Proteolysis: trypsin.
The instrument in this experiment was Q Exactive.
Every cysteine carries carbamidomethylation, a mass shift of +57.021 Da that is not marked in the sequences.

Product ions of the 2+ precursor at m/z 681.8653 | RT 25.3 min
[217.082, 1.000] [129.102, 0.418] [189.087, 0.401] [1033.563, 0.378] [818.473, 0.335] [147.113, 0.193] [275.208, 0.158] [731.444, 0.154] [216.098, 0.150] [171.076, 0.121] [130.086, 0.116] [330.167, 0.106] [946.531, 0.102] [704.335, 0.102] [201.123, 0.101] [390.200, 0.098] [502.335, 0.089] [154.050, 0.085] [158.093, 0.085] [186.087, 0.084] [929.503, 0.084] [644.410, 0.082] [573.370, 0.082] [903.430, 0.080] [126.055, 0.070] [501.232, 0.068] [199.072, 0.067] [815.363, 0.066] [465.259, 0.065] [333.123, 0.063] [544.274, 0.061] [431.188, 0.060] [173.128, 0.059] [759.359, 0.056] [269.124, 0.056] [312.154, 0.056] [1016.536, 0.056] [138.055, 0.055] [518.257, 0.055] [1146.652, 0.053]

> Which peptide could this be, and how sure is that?
SEISQSSAANIKK
Probability correct: 99%
Not ruled out: nothing close

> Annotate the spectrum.
129.102 [y1-H2O], 130.086 [y1-NH3], 147.113 [y1], 173.128 [int. IS-CO], 189.087 [a2], 199.072 [b2-H2O], 201.123 [int. IS], 216.098 [int. SQ], 217.082 [b2], 275.208 [y2], 312.154 [b3-H2O], 330.167 [b3], 465.259 [y9-NH3^2], 502.335 [y4], 573.370 [y5], 644.410 [y6], 731.444 [y7], 818.473 [y8], 929.503 [y9-NH3], 946.531 [y9], 1016.536 [y10-NH3], 1033.563 [y10], 1146.652 [y11]
Likely co-fragmented peptide: NAM[Oxidation]QAQWQNEK/2 at m/z 682.31, with 186.087 [b2], 333.123 [b3], 390.200 [y3], 518.257 [y4], 704.335 [y5], 903.430 [y7]